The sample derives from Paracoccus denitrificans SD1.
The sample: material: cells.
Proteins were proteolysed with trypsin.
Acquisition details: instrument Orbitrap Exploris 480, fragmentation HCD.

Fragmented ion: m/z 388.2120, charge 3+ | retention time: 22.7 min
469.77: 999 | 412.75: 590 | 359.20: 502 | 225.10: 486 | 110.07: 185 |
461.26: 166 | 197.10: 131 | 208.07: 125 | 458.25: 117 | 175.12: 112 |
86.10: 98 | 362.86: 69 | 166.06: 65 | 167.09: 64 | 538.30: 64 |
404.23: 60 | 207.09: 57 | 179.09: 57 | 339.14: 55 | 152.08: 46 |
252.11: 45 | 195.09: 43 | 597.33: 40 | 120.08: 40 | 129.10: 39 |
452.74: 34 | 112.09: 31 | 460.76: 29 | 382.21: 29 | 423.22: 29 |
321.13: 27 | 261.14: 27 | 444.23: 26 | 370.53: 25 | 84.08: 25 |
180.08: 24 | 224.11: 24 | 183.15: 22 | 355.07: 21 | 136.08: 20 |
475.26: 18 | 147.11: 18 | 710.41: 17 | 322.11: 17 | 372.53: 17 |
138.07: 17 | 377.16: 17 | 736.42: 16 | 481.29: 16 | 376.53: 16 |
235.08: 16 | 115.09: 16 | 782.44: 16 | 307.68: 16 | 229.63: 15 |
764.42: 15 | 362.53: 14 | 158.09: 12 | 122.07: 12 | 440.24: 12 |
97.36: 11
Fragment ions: y1 +R 175.12 | y3 +PW 458.25 | y3 2+ 229.63 | y4 2+ +R 307.68 | y6 2+ +PI 412.75 | y7 2+ +N 469.77 | y8 2+ +H 538.30 | y8 3+ 359.20 | b2 +SH 225.10 | b3 +N 339.14 | y1-NH3 158.09 | y3-H2O 440.24 | y4-NH3 597.33 | y5-NH3 710.41 | y6-NH3 2+ 404.23 | y7-NH3 2+ 461.26 | b2-H2O 207.09 | b3-H2O 321.13 | b3-NH3 322.11 | a2 197.10 | parent-H2O 3+ 382.21 | int(HN-CO) 224.11 | int(HN) 252.11 | int(NPIR) 481.29 | immonium L/I 86.10 | immonium H 110.07 | immonium R-NH3 112.09
Likeliest peptide: SHNPIRPWR [0.99]
Modifications: none | Formula: C52H79N19O12 | Precursor error: -1.2 ppm | Matched intensity: 79% | Protein's organism: Paracoccus denitrificans